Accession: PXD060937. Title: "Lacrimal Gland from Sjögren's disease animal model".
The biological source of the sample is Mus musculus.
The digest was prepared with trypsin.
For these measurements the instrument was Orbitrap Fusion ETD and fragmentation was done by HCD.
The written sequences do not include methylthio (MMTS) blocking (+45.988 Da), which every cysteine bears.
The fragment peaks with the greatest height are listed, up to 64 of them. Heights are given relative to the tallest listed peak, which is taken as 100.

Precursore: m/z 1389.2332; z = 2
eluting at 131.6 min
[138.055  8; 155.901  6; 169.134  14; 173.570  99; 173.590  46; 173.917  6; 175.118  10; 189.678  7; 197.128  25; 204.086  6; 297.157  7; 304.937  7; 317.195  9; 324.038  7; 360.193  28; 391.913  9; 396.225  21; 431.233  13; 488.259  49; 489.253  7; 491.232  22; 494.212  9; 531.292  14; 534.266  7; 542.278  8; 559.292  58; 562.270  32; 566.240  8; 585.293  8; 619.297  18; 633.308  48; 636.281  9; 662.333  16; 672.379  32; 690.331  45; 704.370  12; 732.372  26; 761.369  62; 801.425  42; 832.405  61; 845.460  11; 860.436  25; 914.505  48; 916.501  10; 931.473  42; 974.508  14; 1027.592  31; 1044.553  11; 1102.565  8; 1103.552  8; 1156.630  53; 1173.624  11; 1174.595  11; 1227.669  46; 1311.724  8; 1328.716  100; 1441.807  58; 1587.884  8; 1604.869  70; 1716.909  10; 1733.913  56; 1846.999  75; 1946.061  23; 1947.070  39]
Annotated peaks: y1 +R = 175.118, y3 +AA = 317.195, y4 +N = 431.233, y5 +G = 488.259, y7 +LA = 672.379, y8 +E = 801.425, y9 +L = 914.505, y10 +I = 1027.592, y11 +E = 1156.630, y12 +A = 1227.669, y13 +T = 1328.716, y14 +L = 1441.807, y15 +Y = 1604.869, y16 +E = 1733.913, y17 +L = 1846.999, y18 +V = 1946.061, b4 = 297.157, b5 +V = 396.225, b6 +Y = 559.292, b7 +M = 690.331, b8 +A = 761.369, b9 +A = 832.405, b10 +V = 931.473, b11 +L = 1044.553, a6 = 531.292, a7 = 662.333, internal PV-CO = 169.134, internal PV = 197.128, internal PVY = 360.193, internal PVYM = 491.232, internal PVYMA = 562.270, internal PVYMAA = 633.308, y18 isotope = 1947.070
Matches:
1) AGAPVYMAAVLEYLTAEILELAGNAAR [99%]
Chemical formula: C125H201N31O38S; Mass error: +1.8 ppm; Matched intensity: 74%; Bonds covered: 21 of 26; Termini: one end was not made by the enzyme; Order not fixed by the main ion series: A1-P4, L21-A22